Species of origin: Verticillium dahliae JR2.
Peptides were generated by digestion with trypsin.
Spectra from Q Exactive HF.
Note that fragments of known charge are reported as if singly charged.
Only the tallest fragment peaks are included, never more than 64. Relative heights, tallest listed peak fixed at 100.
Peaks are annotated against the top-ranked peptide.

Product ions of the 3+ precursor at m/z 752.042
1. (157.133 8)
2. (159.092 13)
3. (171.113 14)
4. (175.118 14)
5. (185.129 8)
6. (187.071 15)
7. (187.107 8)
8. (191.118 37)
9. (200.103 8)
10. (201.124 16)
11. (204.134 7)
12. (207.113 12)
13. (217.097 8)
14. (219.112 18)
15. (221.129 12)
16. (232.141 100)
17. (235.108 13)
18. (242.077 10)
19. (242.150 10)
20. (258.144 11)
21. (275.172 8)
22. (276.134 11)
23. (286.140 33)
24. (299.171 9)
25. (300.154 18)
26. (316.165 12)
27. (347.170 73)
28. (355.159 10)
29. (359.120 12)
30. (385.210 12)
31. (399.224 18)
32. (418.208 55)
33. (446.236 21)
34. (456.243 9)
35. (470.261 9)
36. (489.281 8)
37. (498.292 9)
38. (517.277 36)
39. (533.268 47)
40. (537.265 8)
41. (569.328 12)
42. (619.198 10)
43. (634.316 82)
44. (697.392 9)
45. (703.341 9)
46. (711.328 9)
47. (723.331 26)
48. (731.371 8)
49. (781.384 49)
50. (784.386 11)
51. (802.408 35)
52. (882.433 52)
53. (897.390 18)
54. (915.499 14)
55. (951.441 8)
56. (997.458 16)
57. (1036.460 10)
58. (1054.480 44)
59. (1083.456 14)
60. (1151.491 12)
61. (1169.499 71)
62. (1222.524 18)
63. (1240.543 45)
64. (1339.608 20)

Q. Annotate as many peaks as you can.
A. 175.118 (y1 +R); 232.141 (y2 +G); 446.236 (y4 +VD); 533.268 (y5 +S); 634.316 (y6 +T); 781.384 (y7 +F); 882.433 (y8 +T); 997.458 (y9 +D); 1054.480 (y10 +G); 1169.499 (y11 +D); 1240.543 (y12 +A); 1339.608 (y13 +V); 219.112 (b2 +AF); 347.170 (b3 +Q); 418.208 (b4 +A); 517.277 (b5 +V); 731.371 (b7 +VD); 802.408 (b8 +A); 915.499 (b9 +I); 1036.460 (y10-H2O); 1151.491 (y11-H2O); 1222.524 (y12-H2O); 191.118 (a2); 489.281 (a5); 157.133 (internal AI-CO); 171.113 (internal AV); 185.129 (internal AI); 187.071 (internal DA); 187.107 (internal SV); 200.103 (internal QA); 276.134 (internal FQ); 286.140 (internal VDA); 299.171 (internal QAV); 300.154 (internal DAI); 359.120 (internal ADGD); 385.210 (internal AVVD); 399.224 (internal VDAI)

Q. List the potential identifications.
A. AFQAVVDAIVADGDTFTSVDGR (0.90)